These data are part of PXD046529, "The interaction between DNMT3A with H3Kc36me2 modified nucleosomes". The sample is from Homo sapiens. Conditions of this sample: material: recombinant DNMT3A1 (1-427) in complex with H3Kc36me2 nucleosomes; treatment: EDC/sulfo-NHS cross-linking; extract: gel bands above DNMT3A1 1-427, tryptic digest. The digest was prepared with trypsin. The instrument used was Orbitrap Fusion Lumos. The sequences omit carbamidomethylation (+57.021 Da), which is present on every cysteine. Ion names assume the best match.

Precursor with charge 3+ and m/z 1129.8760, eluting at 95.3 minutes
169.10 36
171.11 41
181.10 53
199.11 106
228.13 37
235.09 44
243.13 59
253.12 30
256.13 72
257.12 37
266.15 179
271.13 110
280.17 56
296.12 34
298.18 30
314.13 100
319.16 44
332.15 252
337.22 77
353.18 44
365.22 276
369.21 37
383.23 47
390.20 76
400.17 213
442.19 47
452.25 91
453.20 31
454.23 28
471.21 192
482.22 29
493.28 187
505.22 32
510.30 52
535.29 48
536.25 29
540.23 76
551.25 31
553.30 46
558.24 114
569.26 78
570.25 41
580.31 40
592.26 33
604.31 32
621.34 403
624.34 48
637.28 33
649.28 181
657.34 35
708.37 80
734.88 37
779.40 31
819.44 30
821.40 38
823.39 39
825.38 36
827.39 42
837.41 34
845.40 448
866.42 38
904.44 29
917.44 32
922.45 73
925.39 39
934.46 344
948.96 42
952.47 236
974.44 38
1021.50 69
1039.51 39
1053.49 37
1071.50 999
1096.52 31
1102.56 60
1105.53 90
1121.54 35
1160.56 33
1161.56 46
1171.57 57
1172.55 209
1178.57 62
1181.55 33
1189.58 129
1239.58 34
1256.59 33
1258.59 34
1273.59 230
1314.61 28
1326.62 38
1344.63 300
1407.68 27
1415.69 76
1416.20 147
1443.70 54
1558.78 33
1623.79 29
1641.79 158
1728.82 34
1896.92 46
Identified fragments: 169.10: int(PA), 171.11: int(AV), 181.10: int(PT-H2O), 199.11: int(PT), 228.13: int(VQ), 243.13: a2, 253.12: y5++, 256.13: int(ASP), 257.12: int(QQ), 266.15: int(PPA), 271.13: b2, 280.17: int(PTV-H2O), 296.12: int(PTD-H2O), 298.18: int(PTV), 314.13: int(PTD), 319.16: y3, 353.18: int(ASPP), 365.22: int(PPAV), 369.21: int(PTVA), 390.20: y4, 400.17: b3, 442.19: int(QPTD), 453.20: b4-H2O, 454.23: int(PASPT), 471.21: b4, 482.22: int(PTDPA), 493.28: int(PPAVQ), 505.22: y5, 536.25: y11++, 540.23: b5-H2O, 553.30: int(PASPTV), 558.24: b5, 569.26: int(PTDPAS), 592.26: y6, 621.34: int(PPAVQQ), 637.28: b6-H2O, 649.28: y7, 821.40: y17++, 823.39: b8, 827.39: y9-H2O, 845.40: y9, 904.44: b9-H2O, 922.45: b9, 948.96: y20++, 974.44: y10, 1053.49: y11-H2O, 1071.50: y11, 1096.52: y23-H2O++, 1105.53: y23++, 1160.56: b11-H2O, 1161.56: b11-H2O iso1, 1172.55: y12, 1178.57: b11, 1258.59: b12-NH3, 1273.59: y13, 1326.62: y14-H2O, 1344.63: y14, 1415.69: y29++, 1416.20: y29++ iso1, 1443.70: y15, 1623.79: y33++, 1641.79: y17, 1728.82: y18, 1896.92: y20
Top hit: (ac)-VEEASPPAVQQPTDPASPTVATTPEPVGSDAGDK
Estimated probability: 55%
Next best: none
Precursor neutral mass: 3386.606 Da